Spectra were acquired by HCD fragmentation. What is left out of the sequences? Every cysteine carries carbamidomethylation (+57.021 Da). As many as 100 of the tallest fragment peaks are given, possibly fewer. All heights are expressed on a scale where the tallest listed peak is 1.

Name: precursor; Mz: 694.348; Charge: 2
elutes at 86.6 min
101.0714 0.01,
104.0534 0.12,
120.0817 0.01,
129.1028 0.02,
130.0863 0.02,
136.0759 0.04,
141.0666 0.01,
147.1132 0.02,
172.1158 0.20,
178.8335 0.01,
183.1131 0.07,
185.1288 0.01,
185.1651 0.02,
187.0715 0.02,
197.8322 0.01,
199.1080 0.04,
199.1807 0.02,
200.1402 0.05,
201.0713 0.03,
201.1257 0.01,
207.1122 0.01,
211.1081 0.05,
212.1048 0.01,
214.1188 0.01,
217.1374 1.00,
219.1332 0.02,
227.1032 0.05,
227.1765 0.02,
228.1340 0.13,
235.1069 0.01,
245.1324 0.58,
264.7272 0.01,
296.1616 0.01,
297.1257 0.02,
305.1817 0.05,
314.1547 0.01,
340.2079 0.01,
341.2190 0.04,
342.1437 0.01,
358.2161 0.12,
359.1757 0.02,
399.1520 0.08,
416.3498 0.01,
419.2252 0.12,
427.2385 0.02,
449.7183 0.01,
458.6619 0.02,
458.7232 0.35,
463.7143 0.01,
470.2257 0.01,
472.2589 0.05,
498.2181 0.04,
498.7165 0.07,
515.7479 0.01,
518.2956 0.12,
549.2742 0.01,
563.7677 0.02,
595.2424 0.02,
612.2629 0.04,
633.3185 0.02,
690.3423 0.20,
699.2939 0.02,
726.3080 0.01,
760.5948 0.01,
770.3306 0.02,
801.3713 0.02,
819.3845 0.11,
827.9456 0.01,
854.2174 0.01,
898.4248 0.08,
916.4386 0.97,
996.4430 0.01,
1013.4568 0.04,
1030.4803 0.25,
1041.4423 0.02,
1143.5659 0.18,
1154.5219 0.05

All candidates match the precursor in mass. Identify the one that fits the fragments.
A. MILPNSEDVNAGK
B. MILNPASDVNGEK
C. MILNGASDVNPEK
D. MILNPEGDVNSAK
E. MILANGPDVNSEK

Best fit: D
Compare the matched b and y ions: 7 for A, 10 for B, 9 for C, 15 for D and 6 for E.

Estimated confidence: very strong
Peak labels:
- 104.0534: M immonium
- 129.1028: y1-H2O+
- 130.0863: y1-NH3+
- 147.1132: y1+
- 187.0715: int. EG
- 199.1080: int. PE-CO
- 199.1807: int. IL-CO
- 200.1402: y2-H2O+
- 201.1257: y2-NH3+
- 212.1048: int. NP
- 214.1188: int. VN
- 217.1374: a2+
- 227.1032: int. PE
- 227.1765: int. IL
- 228.1340: int. LN
- 245.1324: b2+
- 305.1817: y3+
- 340.2079: b3-H2O+
- 341.2190: int. ILN
- 358.2161: b3+
- 399.1520: int. PEGD
- 419.2252: y4+
- 449.7183: y9-H2O++
- 458.7232: y9++
- 472.2589: b4+
- 498.2181: int. PEGDV
- 515.7479: y10++
- 518.2956: y5+
- 563.7677: y11-NH3++
- 612.2629: int. PEGDVN
- 633.3185: y6+
- 690.3423: y7+
- 801.3713: y8-H2O+
- 819.3845: y8+
- 898.4248: y9-H2O+
- 916.4386: y9+
- 1013.4568: y10-NH3+
- 1030.4803: y10+
- 1143.5659: y11+